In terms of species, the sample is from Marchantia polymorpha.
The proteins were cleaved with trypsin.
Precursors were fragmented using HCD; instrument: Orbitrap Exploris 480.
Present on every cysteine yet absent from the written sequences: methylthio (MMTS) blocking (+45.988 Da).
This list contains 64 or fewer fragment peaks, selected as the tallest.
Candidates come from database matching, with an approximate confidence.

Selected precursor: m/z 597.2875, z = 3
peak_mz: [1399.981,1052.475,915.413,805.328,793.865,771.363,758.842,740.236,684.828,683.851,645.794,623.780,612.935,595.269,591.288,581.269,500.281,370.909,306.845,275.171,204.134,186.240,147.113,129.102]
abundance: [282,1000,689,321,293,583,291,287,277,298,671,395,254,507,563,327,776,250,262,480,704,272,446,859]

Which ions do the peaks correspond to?
147.11 -> y1 +K | 204.13 -> y2 +G | 275.17 -> y3 +A | 500.28 -> y5 +PQ | 771.36 -> b7 | 915.41 -> b9 +GS | 1052.48 -> b10 +H | 595.27 -> b11++ +H | 645.79 -> b12++ +T | 793.87 -> b15++ +PQA | 129.10 -> y1-H2O | 591.29 -> prec-H2O+++

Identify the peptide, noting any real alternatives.
SVRPESN(deam)GSHHTPQAGK
Confidence: 0.95

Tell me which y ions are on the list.
y1, y2, y3 and y5.

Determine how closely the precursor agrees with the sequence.
The calculated m/z is 597.2907, so the error is -5.4 ppm.

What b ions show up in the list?
b7, b9, b10, b11, b12 and b15.

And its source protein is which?
non-specific serine/threonine protein kinase (AXG93_1762s1220, A0A176WAL4), residues 673 to 689; number of other genes with the same peptide: 1.